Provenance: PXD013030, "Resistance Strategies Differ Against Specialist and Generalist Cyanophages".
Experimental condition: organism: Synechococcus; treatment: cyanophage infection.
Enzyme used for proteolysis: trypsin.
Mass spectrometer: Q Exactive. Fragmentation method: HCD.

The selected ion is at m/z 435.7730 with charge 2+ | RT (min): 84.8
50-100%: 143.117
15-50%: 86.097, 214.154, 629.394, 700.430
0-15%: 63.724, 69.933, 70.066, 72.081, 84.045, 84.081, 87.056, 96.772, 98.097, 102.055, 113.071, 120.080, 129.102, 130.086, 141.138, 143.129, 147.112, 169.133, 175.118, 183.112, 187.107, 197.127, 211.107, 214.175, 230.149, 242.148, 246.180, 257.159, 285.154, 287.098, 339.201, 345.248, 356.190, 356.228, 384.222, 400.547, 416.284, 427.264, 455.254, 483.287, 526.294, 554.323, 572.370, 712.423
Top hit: (cam)-LAGGVAVVK
Match confidence: fairly high
Precursor error: -2.3 ppm | Cleavages seen: 8 of 8 | Measured neutral mass: 869.531 Da | Order not shown by the fragments: none
Identified fragments:
* 147.112 = y1+
* 246.180 = y2+
* 345.248 = y3+
* 416.284 = y4+
* 572.370 = y6+
* 629.394 = y7+
* 700.430 = y8+
* 242.148 = b2+
* 356.190 = b4+
* 455.254 = b5+
* 526.294 = b6+
* 129.102 = y1-H2O+
* 130.086 = y1-NH3+
* 143.117 = a1+
* 214.154 = a2+
* 427.264 = prec-NH3++
* 285.154 = int(AGGV)
* 72.081 = immonium V
* 84.081 = immonium K-NH3
* 86.097 = immonium L/I